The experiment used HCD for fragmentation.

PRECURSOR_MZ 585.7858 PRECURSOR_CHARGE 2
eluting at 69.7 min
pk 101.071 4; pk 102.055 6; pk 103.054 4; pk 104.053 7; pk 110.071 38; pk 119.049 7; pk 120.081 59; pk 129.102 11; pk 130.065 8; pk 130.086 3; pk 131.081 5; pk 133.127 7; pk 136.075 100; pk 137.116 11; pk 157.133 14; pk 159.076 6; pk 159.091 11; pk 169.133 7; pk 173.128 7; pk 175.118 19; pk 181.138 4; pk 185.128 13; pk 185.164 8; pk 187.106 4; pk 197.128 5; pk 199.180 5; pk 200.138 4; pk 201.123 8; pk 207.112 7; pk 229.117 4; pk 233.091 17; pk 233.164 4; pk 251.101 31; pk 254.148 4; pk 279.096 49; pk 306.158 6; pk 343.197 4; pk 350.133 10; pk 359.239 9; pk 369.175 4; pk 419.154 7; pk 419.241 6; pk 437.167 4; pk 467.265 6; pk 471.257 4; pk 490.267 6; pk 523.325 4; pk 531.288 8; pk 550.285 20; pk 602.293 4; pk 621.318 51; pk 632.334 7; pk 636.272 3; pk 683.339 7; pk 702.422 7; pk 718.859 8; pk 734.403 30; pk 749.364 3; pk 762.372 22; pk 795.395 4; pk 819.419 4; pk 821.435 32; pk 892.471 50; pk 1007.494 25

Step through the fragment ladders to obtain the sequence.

Precursor (2+) at m/z 585.7858: neutral mass 1169.557 Da.

Reading from the C-terminal end, the y series starts at water plus a proton (19.018):
y1 175.118: +156.100 = R
y2 306.158: +131.040 = M
y3 419.241: +113.083 = L/I
y4 550.285: +131.044 = M
y5 621.318: +71.033 = A
y6 734.403: +113.085 = L/I
y7 821.435: +87.032 = S
y8 892.471: +71.036 = A
y9 1007.494: +115.023 = D
From the final y ion to the full peptide (MH+): 163.07 = Y

Beginning at a proton (1.007), read the b ions from the N-terminus:
b2 279.096: +278.089 = perhaps D + Y, or M + M(+15.99) (order unknown)
b3 350.133: +71.037 = A
b4 437.167: +87.034 = S

Matched peptide: YDASLAMLMR. Calculated mass: 1169.557 Da. The ladders do not distinguish L from I.

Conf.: confident, 99%
Peak assignments:
175.118	y1
306.158	y2
419.241	y3
550.285	y4
621.318	y5
734.403	y6
821.435	y7
892.471	y8
1007.494	y9
279.096	b2
350.133	b3
437.167	b4
419.154	b4-H2O
251.101	a2
131.081	internal-AS-CO
157.133	internal-LA-CO
159.076	internal-AS
173.128	internal-SL-CO
185.128	internal-LA
201.123	internal-SL
343.197	internal-ASLA
104.053	imm M
136.075	imm Y